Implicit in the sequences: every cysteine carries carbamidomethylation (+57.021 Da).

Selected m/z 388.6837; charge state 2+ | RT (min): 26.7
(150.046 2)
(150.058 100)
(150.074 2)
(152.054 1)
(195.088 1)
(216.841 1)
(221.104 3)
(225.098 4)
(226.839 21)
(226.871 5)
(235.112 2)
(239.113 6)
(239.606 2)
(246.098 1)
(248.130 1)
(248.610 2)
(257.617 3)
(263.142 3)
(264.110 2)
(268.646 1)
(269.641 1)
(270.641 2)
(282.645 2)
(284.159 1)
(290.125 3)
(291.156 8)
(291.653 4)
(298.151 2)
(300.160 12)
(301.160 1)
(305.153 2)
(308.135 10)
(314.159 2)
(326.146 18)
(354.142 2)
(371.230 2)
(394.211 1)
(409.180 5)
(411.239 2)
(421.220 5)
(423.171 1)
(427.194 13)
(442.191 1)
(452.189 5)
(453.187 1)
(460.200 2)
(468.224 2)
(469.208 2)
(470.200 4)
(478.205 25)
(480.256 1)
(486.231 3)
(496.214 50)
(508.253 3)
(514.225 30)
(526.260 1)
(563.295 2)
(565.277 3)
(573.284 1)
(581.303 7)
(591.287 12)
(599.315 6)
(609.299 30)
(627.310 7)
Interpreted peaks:
y1 150.058
internal HT-H2O 221.104
internal SH 225.098
internal HT 239.113
b5-H2O²⁺ 248.610
b5²⁺ 257.617
y2 263.142
a3 298.151
b6-H2O²⁺ 305.153
b3-H2O 308.135
b6²⁺ 314.159
b3 326.146
b4-H2O 409.180
b4 427.194
a5 486.231
b5-H2O 496.214
b5 514.225
a6 599.315
b6-H2O 609.299
b6 627.310
Potential peptides:
- TSHTSIM [80%]
- none of these [20%]

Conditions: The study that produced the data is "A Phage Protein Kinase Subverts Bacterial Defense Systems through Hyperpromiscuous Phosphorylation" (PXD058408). This one is from Escherichia coli. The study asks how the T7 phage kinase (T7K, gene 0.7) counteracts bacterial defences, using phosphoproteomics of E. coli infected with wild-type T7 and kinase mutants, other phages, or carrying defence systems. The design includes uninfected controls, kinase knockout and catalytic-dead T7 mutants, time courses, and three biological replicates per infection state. Conditions of this sample: material: cells. The digestion used trypsin. Acquired with HCD fragmentation.